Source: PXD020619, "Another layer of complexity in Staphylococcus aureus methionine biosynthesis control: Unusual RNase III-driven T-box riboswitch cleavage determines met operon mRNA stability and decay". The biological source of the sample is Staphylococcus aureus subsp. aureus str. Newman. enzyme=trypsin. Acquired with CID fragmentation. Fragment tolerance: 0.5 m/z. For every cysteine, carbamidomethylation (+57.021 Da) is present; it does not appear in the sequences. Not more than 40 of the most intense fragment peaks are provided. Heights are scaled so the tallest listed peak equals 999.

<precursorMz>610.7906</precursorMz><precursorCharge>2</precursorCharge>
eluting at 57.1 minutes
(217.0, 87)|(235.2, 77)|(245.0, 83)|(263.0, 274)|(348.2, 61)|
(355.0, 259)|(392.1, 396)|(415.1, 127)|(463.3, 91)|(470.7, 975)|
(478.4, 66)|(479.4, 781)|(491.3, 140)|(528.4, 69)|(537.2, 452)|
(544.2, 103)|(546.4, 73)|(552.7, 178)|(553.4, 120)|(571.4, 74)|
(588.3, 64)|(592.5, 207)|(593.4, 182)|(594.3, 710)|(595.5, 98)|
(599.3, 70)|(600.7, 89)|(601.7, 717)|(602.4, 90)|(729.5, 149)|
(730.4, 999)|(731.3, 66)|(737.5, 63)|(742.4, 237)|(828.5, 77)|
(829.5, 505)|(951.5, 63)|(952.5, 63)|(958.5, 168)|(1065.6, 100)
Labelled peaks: 348.2 y2 +YR[Label:13C(6)15N(4)], 479.4 y3 +M, 594.3 y4 +D, 730.4 y5 +K[Label:13C(6)15N(2)], 829.5 y6 +V, 415.1 y6^2, 958.5 y7 +E, 537.2 y8^2 +D, 263.0 b2 +FD, 392.1 b3 +E, 491.3 b4 +V, 742.4 b6 +K[Label:13C(6)15N(2)]D, 528.4 y8-H2O^2, 245.0 b2-H2O, 235.2 a2, 463.3 a4, 601.7 p-H2O^2, 595.5 y4 M+1, 731.3 y5 M+1
Peptide: FDEVK[Label:13C(6)15N(2)]DMYR[Label:13C(6)15N(4)]
Confidence: 99%
Other contenders: none
Chemical formula: C41[13C]12H79N7[15N]6O17S
Calculated monoisotopic mass: 1219.5662 Da
Mass error: +0.3 ppm
Intensity explained: 66%
Backbone bonds with an ion: 7 of 8
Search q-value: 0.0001
From protein: Pyruvate carboxylase (pycA, A0A0H3JRU9)
Neutral mass: 1219.567 Da